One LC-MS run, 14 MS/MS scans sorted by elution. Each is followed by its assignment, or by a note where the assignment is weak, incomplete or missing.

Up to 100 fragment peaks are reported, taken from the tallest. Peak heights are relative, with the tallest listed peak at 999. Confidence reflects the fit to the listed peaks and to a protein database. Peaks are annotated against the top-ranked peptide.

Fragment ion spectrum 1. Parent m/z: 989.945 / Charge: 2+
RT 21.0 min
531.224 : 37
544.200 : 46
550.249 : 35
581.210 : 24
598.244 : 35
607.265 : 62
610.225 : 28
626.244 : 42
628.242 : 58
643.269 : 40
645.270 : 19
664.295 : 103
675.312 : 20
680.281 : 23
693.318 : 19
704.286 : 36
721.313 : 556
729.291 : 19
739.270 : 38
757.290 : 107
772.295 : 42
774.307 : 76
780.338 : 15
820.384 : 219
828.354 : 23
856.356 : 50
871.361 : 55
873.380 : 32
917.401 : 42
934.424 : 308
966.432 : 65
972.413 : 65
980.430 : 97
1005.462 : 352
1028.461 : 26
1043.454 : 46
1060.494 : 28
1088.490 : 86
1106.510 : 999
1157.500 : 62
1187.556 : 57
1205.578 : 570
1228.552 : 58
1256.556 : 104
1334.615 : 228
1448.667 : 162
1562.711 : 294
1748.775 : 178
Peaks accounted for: 550.249 is y5+; 607.265 is y6+; 664.295 is y7+; 721.313 is y8+; 820.384 is y9+; 934.424 is y10+; 1005.462 is y11+; 1106.510 is y12+; 1205.578 is y13+; 1334.615 is y14+; 1448.667 is y15+; 1562.711 is y16+; 1748.775 is y18+; 531.224 is b5+; 645.270 is b6+; 774.307 is b7+; 873.380 is b8+; 704.286 is y8-NH3+; 917.401 is y10-NH3+; 1088.490 is y12-H2O+; 628.242 is b6-NH3+; 757.290 is b7-NH3+; 856.356 is b8-NH3+
Assignment: MVGENNEVTANVGGGS[+27.9949]SSNK
Match probability: 30%
Not ruled out: MVGENNEVTANVGGGSS[+27.9949]SNK, probability 30%; MVGENNEVTANVGGGSSS[+27.9949]NK, probability 30%
Same sequence; the site is what is uncertain.
From protein: Chaperone protein ClpC1, chloroplastic (CLPC1, Q9FI56); Neutral mass: 1977.875 Da

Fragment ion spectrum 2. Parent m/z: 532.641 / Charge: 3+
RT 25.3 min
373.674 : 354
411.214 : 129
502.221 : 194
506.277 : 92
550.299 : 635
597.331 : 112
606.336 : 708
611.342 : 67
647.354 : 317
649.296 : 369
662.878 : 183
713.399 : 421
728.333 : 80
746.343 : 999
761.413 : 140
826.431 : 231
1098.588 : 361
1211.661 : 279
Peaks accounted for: 611.342 is y5+; 826.431 is y7+; 506.277 is y8++; 1098.588 is y9+; 1211.661 is y10+; 606.336 is y10++; 662.878 is y11++; 713.399 is y12++; 597.331 is y10-H2O++
Assignment: GITILSK[+57.0215]NTSITYK
Match probability: 90%
Neutral mass: 1594.901 Da; Residues the ladder does not order: G1-I2, N8-T9, S10-K14

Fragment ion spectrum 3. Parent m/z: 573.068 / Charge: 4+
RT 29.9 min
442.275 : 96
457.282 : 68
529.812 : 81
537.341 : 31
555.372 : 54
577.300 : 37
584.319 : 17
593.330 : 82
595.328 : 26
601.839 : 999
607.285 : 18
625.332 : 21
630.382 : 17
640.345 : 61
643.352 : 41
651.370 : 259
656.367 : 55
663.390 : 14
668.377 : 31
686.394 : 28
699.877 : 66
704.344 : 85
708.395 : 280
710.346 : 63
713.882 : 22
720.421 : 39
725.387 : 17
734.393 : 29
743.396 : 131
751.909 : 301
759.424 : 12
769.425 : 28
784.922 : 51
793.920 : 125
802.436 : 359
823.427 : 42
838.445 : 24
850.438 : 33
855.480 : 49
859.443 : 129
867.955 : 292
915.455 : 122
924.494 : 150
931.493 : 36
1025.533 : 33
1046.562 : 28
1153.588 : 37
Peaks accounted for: 630.382 is y5+; 759.424 is y6+; 529.812 is y9++; 601.839 is y11++; 651.370 is y12++; 708.395 is y13++; 751.909 is y14++; 802.436 is y15++; 867.955 is y16++; 924.494 is y17++; 686.394 is b6+; 855.480 is y7-NH3+; 593.330 is y11-NH3++; 699.877 is y13-NH3++; 743.396 is y14-NH3++; 793.920 is y15-NH3++; 859.443 is y16-NH3++; 537.341 is b5-H2O+; 668.377 is b6-H2O+; 769.425 is b7-H2O+
Assignment: NTLLIMTSNVGSSVIEK[+57.0215]GGRR
Match probability: 65%
Not ruled out: NTLLIMTSNVGSSVIE[+57.0215]KGGRR, probability 5%; something unlisted, probability 30%
Same sequence; the site is what is uncertain.
Neutral mass: 2288.243 Da

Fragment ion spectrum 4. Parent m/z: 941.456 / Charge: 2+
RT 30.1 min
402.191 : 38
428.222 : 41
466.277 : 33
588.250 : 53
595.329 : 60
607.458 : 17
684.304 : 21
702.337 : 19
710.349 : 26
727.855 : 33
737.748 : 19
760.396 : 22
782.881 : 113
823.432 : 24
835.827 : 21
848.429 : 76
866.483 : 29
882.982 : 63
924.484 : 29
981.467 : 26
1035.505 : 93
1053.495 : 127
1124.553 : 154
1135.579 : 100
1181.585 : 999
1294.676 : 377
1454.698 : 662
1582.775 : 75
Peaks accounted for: 466.277 is y3+; 595.329 is y4+; 710.349 is y5+; 823.432 is y6+; 924.484 is y7+; 1124.553 is y9+; 1181.585 is y10+; 1294.676 is y11+; 1454.698 is y12+; 727.855 is y12++; 1582.775 is y13+; 848.429 is y14++; 428.222 is b4+; 588.250 is b5+; 1035.505 is y8-H2O+; 782.881 is y13-H2O++; 684.304 is b6-NH3+
Assignment: GELQC[+57.0215]IGAT[+27.9949]TLDEYRK
Match probability: 45%
Not ruled out: GELQC[+57.0215]IGAT[+27.9949]TIDEYRK, probability 45%; something unlisted, probability 10%
Mass alone cannot separate the I and L versions.
Neutral mass: 1880.897 Da

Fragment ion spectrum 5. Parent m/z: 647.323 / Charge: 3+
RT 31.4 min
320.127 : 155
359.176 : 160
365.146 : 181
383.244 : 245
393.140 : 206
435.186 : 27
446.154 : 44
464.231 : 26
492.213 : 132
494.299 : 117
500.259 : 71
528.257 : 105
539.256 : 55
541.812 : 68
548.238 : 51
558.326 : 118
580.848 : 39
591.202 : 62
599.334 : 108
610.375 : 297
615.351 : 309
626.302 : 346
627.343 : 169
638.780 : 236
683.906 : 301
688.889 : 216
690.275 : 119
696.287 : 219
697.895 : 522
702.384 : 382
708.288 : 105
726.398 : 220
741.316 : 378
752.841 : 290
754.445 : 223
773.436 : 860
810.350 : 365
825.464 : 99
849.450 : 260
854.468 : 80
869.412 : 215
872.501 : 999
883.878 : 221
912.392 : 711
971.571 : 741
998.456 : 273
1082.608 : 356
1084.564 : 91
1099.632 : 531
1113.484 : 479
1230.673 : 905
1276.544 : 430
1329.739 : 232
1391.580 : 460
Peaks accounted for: 383.244 is y3+; 610.375 is y5+; 773.436 is y6+; 872.501 is y7+; 971.571 is y8+; 1099.632 is y9+; 1230.673 is y10+; 1329.739 is y11+; 446.154 is b5+; 708.288 is b7+; 1082.608 is y9-NH3+; 541.812 is y9-NH3++; 591.202 is b6-H2O+; 690.275 is b7-H2O+; 359.176 is internal VMQ; 393.140 is internal DGGY; 528.257 is internal YVQH
Assignment: DTDGGYVMQVVYVQHVK selected as M+2
Match probability: 99%
Neutral mass: 1938.947 Da (M+2 peak); Residues the ladder does not order: D1-G5, V13-Q14, H15-K17

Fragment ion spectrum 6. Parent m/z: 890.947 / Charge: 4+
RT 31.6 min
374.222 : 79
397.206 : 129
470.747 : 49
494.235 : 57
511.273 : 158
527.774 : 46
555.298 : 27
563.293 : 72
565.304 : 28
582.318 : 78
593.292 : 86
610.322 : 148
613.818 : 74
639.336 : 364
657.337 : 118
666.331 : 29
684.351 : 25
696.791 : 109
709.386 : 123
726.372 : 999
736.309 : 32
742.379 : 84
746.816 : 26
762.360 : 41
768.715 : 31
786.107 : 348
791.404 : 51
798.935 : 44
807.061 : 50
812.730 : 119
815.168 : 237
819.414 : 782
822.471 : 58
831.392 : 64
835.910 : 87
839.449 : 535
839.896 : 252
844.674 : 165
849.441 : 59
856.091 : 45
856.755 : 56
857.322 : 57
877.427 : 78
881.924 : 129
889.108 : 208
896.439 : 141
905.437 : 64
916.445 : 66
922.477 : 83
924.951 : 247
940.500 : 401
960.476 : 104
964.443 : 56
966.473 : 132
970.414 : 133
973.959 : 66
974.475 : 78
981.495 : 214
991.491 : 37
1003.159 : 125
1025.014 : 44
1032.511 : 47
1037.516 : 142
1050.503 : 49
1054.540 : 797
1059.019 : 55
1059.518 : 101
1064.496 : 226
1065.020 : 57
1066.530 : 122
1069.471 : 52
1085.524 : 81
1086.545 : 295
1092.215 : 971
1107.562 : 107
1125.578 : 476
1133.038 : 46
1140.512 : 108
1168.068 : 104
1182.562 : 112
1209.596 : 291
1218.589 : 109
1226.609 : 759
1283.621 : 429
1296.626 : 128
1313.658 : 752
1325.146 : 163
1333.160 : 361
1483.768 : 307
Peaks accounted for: no ion series assigned
Assignment: unidentified
Neutral mass: 3559.759 Da

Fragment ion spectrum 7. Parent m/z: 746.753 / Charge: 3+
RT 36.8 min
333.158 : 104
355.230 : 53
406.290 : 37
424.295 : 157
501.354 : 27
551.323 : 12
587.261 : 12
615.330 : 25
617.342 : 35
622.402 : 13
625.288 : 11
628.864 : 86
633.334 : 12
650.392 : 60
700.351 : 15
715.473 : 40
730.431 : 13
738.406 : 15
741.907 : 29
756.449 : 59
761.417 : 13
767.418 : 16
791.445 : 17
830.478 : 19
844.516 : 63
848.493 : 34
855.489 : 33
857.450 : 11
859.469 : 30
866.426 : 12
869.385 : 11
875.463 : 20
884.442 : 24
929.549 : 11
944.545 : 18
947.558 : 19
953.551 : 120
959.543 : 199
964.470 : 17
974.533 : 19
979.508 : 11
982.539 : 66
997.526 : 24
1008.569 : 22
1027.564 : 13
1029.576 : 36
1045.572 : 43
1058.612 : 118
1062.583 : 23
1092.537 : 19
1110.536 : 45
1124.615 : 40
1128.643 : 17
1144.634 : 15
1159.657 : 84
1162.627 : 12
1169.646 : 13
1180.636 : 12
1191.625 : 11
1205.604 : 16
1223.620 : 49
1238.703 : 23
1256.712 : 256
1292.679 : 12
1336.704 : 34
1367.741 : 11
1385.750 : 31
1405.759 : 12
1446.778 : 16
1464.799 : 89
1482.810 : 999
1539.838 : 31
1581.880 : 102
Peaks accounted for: 715.473 is y6+; 844.516 is y7+; 959.543 is y8+; 1058.612 is y9+; 1159.657 is y10+; 1256.712 is y11+; 628.864 is y11++; 1385.750 is y12+; 1482.810 is y13+; 741.907 is y13++; 1581.880 is y14+; 791.445 is y14++; 855.489 is y15++; 953.551 is y17++; 333.158 is b2+; 756.449 is b6+; 982.539 is b8+; 1180.636 is b10+; 1238.703 is y11-H2O+; 1367.741 is y12-H2O+; 1464.799 is y13-H2O+; 944.545 is y17-H2O++; 1008.569 is y18-H2O++; 1162.627 is b10-H2O+; 424.295 is internal PVKV; 650.392 is internal PVKVPE
Assignment: [+57.0215]-FQPVKVPEPTVDETIQILK
Match probability: 70%
Not ruled out: something unlisted, probability 30%
Neutral mass: 2237.237 Da

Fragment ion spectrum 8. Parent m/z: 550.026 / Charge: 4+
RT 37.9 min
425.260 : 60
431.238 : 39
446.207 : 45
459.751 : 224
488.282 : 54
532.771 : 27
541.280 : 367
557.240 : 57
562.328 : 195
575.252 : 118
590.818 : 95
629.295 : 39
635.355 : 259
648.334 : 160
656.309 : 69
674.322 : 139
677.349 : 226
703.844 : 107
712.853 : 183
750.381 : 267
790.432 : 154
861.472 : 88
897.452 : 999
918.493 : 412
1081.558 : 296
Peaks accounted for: 425.260 is y3+; 562.328 is y4+; 677.349 is y5+; 790.432 is y6+; 861.472 is y7+; 431.238 is y7++; 918.493 is y8+; 459.751 is y8++; 1081.558 is y9+; 541.280 is y9++; 590.818 is y10++; 648.334 is y11++; 712.853 is y12++; 446.207 is b4+; 575.252 is b5+; 674.322 is b6+; 532.771 is y9-NH3++; 703.844 is y12-H2O++; 557.240 is b5-H2O+; 656.309 is b6-H2O+
Assignment: AC[+71.0371]TVEVVEDVYGAIDHIHR
Match probability: 70%
Not ruled out: something unlisted, probability 30%
Neutral mass: 2196.075 Da

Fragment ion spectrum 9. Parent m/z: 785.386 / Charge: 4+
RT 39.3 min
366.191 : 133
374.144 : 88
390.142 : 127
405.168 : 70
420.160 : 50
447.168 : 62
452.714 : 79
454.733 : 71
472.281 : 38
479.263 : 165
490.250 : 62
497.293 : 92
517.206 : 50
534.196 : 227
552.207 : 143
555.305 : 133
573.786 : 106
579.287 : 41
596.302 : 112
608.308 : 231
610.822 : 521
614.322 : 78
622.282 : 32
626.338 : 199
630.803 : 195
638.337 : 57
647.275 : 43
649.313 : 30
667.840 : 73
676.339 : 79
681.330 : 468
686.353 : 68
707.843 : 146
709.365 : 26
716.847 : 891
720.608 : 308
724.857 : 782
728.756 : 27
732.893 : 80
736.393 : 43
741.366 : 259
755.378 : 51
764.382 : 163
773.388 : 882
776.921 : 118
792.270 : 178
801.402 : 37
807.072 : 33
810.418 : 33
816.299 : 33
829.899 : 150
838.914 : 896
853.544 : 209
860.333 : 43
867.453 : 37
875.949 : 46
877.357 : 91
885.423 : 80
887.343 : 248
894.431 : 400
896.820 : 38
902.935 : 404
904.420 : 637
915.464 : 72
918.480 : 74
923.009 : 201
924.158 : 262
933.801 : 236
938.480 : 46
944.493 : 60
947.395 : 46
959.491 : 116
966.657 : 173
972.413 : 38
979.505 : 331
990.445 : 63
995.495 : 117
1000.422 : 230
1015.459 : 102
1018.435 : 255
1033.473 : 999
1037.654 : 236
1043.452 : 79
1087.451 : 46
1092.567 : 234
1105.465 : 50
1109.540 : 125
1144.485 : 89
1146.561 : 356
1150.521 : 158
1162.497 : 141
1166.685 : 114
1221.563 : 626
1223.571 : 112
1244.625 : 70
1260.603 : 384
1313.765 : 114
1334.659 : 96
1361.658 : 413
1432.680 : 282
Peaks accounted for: 497.293 is y4+; 626.338 is y5+; 741.366 is y6+; 904.420 is y7+; 452.714 is y7++; 1033.473 is y8+; 1146.561 is y9+; 573.786 is y9++; 1260.603 is y10+; 630.803 is y10++; 1361.658 is y11+; 681.330 is y11++; 1432.680 is y12+; 716.847 is y12++; 773.388 is y13++; 838.914 is y14++; 902.935 is y15++; 959.491 is y16++; 720.608 is y26++++; 1150.521 is b11+; 1221.563 is b12+; 1334.659 is b13+; 1015.459 is y8-H2O+; 622.282 is y10-NH3++; 707.843 is y12-H2O++; 764.382 is y13-H2O++; 829.899 is y14-H2O++; 894.431 is y15-NH3++; 1109.540 is b21-NH3++
Assignment: C[+57.0215]VPGPN[-17.0265]IEKDGALQMLATNIEYDEHKGR
Match probability: 60%
Not ruled out: something unlisted, probability 40%
Neutral mass: 3137.515 Da

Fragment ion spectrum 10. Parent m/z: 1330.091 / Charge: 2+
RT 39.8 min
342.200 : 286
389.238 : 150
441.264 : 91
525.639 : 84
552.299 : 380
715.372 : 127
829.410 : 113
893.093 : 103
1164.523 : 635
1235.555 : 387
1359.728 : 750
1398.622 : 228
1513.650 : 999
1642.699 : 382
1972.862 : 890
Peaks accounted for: 389.238 is y3+; 552.299 is y4+; 715.372 is y5+; 829.410 is y6+; 1164.523 is y9+; 1235.555 is y10+; 1398.622 is y11+; 1513.650 is y12+; 1642.699 is y13+; 1972.862 is y16+; 342.200 is b3+; 441.264 is b4+
Assignment: VIEVEDGC[+57.0215]LEDYAGDYNYYLEK selected as M+2
Match probability: 99%
Neutral mass: 2658.167 Da (M+2 peak); Residues the ladder does not order: V1-E3, E5-D6, G7-L9, G14-Y16, L20-K22

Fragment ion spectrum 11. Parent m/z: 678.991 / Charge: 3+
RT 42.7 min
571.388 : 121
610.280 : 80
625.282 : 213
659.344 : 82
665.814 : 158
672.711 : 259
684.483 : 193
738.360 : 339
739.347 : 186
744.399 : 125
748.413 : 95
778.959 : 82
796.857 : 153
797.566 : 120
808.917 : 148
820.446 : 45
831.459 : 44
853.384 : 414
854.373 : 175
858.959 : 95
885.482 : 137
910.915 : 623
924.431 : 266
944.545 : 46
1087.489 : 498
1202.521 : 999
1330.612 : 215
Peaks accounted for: 625.282 is y4+; 738.360 is y5+; 853.384 is y6+; 924.431 is y7+; 1087.489 is y8+; 1202.521 is y9+; 1330.612 is y10+; 665.814 is y10++; 739.347 is y11++; 796.857 is y12++; 854.373 is y13++; 910.915 is y14++
Assignment: TIIDDFKDYADLC[+57.0215]FE[+14.0157]R
Match probability: 70%
Not ruled out: TIIDDFKDYADLC[+57.0215]FER[+14.0157], probability 15%
Same sequence; the site is what is uncertain.
Neutral mass: 2033.951 Da

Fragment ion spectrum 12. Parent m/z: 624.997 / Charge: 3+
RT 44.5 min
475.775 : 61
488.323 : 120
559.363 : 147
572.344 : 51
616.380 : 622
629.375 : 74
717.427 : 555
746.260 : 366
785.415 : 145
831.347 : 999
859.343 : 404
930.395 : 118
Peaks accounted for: 488.323 is y4+; 559.363 is y5+; 616.380 is y6+; 717.427 is y7+; 746.260 is b6+; 859.343 is b7+; 831.347 is a7+
Assignment: SQYLDDIAILTGATVIR, carrying an aluminium ion in place of three protons (+23.958 Da) at an undetermined site
Match probability: 40%
Not ruled out: something unlisted, probability 60%
Neutral mass: 1871.969 Da

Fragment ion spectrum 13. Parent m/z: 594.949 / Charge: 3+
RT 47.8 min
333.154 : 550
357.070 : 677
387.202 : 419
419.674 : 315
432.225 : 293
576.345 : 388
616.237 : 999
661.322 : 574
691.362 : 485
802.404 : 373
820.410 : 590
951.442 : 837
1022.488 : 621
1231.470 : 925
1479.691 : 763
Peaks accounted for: 691.362 is y6+; 820.410 is y7+; 951.442 is y8+; 1022.488 is y9+; 432.225 is b5+; 1231.470 is b12+; 802.404 is y7-H2O+; 333.154 is internal GGFA
Assignment: VGGFAAEEAMEDPIPIL plus an aluminium ion in place of three protons (+23.958 Da), site not determined
Match probability: 40%
Not ruled out: something unlisted, probability 60%
Neutral mass: 1781.825 Da

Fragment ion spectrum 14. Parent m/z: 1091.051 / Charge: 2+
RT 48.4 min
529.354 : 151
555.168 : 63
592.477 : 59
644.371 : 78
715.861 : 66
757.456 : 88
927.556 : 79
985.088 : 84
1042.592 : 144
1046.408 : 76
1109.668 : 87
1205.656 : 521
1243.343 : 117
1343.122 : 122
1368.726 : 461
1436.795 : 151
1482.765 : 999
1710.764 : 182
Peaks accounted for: 529.354 is y5+; 644.371 is y6+; 757.456 is y7+; 927.556 is y9+; 1042.592 is y10+; 1205.656 is y11+; 1368.726 is y12+; 1482.765 is y13+
Assignment: GINEDGINYYS[+27.9949]GLIDGLIAR
Match probability: 40%
Not ruled out: something unlisted, probability 60%
Neutral mass: 2180.087 Da

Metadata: Sample species: Arabidopsis thaliana. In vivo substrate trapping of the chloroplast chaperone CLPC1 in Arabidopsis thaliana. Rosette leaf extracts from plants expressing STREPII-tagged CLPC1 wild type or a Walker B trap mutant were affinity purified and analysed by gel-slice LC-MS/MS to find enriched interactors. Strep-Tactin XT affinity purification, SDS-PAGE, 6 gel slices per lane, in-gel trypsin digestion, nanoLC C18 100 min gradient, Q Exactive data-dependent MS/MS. Conditions of this sample: material: rosette leaf, StrepTactin affinity eluate. The digestion used trypsin. The data come from Q Exactive.